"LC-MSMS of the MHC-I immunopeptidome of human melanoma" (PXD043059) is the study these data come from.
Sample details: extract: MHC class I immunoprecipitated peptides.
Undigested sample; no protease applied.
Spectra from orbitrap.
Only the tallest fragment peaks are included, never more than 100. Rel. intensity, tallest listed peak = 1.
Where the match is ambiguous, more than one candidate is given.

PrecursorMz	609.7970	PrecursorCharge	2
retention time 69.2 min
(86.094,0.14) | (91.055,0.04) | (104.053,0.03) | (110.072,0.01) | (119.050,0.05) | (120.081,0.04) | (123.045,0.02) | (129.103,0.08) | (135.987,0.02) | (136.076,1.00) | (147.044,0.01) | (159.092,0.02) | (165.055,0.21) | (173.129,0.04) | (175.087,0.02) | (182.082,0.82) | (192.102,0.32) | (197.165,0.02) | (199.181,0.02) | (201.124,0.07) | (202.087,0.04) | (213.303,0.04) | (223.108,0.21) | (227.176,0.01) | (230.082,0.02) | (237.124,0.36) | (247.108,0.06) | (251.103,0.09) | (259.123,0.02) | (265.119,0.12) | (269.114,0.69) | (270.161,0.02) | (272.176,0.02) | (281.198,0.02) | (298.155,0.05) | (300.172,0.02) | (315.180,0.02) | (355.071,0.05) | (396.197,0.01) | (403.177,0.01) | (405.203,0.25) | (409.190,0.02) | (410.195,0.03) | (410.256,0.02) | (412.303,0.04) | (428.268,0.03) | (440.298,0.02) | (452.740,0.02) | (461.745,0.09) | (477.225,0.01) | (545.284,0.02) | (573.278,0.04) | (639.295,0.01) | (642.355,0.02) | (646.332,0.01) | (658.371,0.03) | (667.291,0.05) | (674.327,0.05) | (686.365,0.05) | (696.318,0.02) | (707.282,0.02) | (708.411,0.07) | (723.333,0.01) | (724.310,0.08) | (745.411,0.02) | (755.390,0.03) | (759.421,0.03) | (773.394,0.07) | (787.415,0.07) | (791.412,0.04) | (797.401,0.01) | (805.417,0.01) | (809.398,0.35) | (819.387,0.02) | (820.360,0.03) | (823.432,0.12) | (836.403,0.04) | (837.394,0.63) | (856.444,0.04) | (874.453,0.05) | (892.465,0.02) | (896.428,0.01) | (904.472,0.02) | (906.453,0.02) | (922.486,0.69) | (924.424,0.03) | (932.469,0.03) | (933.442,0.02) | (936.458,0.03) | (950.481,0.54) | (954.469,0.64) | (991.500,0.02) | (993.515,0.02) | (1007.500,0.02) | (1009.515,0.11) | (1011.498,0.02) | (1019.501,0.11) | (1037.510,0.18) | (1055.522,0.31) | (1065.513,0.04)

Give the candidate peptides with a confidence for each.
YTMDRGLISY
Probability correct: 99%
Could also be: nothing close

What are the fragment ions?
{"182.082": "y1", "269.114": "y2", "708.411": "y6", "823.432": "y7", "954.469": "y8", "1055.522": "y9", "265.119": "b2", "667.291": "b5", "724.310": "b6", "837.394": "b7", "950.481": "b8", "1037.510": "b9", "251.103": "y2-H2O", "805.417": "y7-H2O", "936.458": "y8-H2O", "247.108": "b2-H2O", "707.282": "b6-NH3", "819.387": "b7-H2O", "820.360": "b7-NH3", "410.195": "b7-H2O++", "932.469": "b8-H2O", "1019.501": "b9-H2O", "237.124": "a2", "639.295": "a5", "696.318": "a6", "809.398": "a7", "922.486": "a8", "1009.515": "a9", "173.129": "int(IS-CO)", "199.181": "int(LI-CO)", "201.124": "int(IS)", "227.176": "int(LI)", "403.177": "int(MDR)", "440.298": "int(RGLI)", "104.053": "immonium M", "136.076": "immonium Y"}

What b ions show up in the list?
b2, b5, b6, b7, b8 and b9.

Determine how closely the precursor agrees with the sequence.
The calculated m/z equals 609.7948; accordingly, the error equals +3.6 ppm.

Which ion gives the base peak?
For m/z 136.076, the assignment is immonium Y: the immonium ion of tyrosine.

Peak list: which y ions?
y1, y2, y6, y7, y8 and y9.